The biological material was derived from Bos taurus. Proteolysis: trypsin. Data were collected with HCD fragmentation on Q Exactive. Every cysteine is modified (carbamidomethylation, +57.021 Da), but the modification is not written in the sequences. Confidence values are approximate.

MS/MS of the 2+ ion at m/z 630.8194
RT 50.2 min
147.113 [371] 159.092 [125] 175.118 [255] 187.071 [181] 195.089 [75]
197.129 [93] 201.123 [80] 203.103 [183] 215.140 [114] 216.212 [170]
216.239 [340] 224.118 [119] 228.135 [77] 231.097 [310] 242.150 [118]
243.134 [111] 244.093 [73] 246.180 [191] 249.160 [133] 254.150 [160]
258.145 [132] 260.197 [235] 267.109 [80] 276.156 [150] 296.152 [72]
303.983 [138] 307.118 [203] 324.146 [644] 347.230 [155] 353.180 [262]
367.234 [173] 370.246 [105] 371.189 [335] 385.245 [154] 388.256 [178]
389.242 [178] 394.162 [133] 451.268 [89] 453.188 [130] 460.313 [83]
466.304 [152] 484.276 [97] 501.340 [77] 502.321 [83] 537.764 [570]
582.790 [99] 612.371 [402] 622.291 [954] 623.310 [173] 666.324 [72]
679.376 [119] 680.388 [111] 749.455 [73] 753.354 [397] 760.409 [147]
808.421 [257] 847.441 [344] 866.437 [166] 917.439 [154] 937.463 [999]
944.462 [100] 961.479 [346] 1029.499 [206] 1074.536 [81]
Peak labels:
ion	m/z
y1	147.113
y2	276.156
y3	389.242
y4	502.321
y6	760.409
y7	847.441
y8	961.479
b2	187.071
y2-H2O	258.145
y8-NH3	944.462
What it could be:
1) EGINSEEILEK [99%]
Modifications: none
Molecular formula: C53H89N13O22
Monoisotopic mass: 1259.6245 Da
Precursor error: -0.2 ppm
Explained intensity: 16%
Bonds covered: 8 of 10
Measured neutral mass: 1259.624 Da
Order not shown by the fragments: E1-G2